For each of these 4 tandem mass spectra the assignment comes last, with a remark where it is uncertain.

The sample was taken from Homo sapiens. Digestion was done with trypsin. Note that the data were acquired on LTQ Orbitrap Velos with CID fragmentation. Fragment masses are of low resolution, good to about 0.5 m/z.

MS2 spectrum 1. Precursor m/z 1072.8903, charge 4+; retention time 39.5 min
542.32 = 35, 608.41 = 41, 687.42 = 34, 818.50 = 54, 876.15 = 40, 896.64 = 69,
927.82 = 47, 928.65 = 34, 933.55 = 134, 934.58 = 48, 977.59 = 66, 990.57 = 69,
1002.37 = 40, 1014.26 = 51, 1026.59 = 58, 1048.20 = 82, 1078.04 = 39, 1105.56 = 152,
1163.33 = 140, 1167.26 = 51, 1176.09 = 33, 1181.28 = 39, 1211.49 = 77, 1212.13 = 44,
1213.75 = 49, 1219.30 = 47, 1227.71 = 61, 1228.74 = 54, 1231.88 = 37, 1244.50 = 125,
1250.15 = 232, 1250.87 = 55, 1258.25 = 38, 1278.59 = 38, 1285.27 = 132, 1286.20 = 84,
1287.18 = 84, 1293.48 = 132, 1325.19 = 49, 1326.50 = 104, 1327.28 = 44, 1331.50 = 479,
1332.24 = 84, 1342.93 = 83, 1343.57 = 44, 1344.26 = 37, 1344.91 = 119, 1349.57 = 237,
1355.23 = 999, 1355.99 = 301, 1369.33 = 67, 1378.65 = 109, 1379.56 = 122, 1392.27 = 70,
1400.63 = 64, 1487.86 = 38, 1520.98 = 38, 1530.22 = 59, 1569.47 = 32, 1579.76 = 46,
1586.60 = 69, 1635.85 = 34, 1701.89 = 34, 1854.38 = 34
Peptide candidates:
1. (ac)-LAADEDDDDDDEEDDDEDDDDDDFDDEEAEEKAPVKK, 75%
What each peak is:
990.57 y17++
1002.37 b9
1048.20 y18++
1105.56 y19++
1163.33 y20++
1227.71 y21++
1250.15 y32+++
1285.27 y22++
1287.18 y33-H2O+++ or y33-NH3+++
1331.50 y34+++
1342.93 y23++
1343.57 b12-H2O
1355.23 y35+++
1378.65 y36+++
1487.86 y13
1586.60 y27++
1701.89 y29++

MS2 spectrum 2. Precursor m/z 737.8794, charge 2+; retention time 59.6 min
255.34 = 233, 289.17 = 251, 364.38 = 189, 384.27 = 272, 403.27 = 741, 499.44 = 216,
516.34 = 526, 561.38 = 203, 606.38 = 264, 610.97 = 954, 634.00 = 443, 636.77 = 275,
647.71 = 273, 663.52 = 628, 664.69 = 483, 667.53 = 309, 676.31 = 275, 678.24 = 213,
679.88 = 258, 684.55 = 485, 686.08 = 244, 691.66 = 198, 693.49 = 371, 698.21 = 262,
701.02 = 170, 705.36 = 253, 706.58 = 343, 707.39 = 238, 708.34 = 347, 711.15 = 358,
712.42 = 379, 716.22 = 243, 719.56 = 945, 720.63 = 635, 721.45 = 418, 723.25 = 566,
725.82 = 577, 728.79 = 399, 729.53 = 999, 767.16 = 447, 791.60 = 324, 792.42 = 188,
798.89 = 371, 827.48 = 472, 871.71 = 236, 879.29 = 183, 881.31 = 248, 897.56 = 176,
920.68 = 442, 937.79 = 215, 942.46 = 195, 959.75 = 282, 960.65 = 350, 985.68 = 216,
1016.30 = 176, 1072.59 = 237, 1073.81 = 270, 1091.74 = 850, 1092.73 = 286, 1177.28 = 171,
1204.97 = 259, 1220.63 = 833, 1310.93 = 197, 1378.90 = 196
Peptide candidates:
1. (ac)-VLEGNEQFINAAK, 70%
What each peak is:
255.34 b2
289.17 y3
384.27 b3
403.27 y4
499.44 y5-NH3
516.34 y5
610.97 y11++
663.52 y6
667.53 y12++
684.55 b6
728.79 prec-H2O++
791.60 y7
792.42 y7 M+1
920.68 y8
942.46 b8-NH3
959.75 b8
1072.59 b9
1091.74 y10
1092.73 y10 M+1
1220.63 y11

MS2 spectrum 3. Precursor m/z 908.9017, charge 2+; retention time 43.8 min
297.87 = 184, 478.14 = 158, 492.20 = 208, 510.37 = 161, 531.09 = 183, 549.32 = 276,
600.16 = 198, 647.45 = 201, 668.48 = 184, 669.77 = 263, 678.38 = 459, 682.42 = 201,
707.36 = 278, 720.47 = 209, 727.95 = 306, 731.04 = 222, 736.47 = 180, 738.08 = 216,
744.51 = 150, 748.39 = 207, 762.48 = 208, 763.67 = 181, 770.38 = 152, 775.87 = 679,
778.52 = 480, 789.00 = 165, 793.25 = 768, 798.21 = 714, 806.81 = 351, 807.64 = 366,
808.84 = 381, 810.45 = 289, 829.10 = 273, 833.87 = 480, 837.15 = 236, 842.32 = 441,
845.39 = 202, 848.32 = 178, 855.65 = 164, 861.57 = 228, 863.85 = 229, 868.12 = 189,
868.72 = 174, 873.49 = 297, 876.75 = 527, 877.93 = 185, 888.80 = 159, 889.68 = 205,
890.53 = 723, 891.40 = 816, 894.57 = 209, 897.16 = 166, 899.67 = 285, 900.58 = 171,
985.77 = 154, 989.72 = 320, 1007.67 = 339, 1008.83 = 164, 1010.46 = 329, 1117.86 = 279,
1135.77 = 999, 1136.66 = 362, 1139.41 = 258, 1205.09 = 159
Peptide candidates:
1. GHQLLEEVTQGDM(ox)SAAD, 99%
What each peak is:
510.37 y5
549.32 b5
678.38 b6
682.42 y7
727.95 b13++
807.64 b7
810.45 y8
989.72 b9-H2O
1007.67 b9
1008.83 b9 M+1
1010.46 y10
1135.77 b10
1136.66 b10 M+1
1139.41 y11

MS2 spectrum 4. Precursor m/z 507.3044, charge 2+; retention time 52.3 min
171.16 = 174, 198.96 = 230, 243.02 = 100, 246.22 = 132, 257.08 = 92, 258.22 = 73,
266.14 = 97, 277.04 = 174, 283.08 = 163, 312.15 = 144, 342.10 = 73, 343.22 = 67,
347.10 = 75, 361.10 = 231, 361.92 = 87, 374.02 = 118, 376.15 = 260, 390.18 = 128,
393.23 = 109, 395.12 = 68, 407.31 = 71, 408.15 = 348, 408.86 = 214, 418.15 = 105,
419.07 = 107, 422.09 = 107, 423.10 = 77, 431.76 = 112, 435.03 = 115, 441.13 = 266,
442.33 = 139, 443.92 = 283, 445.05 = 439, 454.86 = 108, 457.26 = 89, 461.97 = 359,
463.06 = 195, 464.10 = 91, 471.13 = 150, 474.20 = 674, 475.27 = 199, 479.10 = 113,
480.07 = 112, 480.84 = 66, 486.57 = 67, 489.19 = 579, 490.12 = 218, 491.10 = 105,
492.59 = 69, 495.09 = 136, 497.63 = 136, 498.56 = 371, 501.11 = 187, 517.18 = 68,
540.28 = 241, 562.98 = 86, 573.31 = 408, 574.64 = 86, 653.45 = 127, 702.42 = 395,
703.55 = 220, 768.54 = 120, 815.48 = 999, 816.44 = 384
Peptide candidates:
1. VVLEVLDAR, 99%
What each peak is:
171.16 a2
198.96 b2
246.22 y2
312.15 b3
361.10 y3
408.15 y7++
441.13 b4
474.20 y4
475.27 y4 M+1
498.56 prec-H2O++
540.28 b5
573.31 y5
653.45 b6
702.42 y6
703.55 y6 M+1
768.54 b7
815.48 y7
816.44 y7 M+1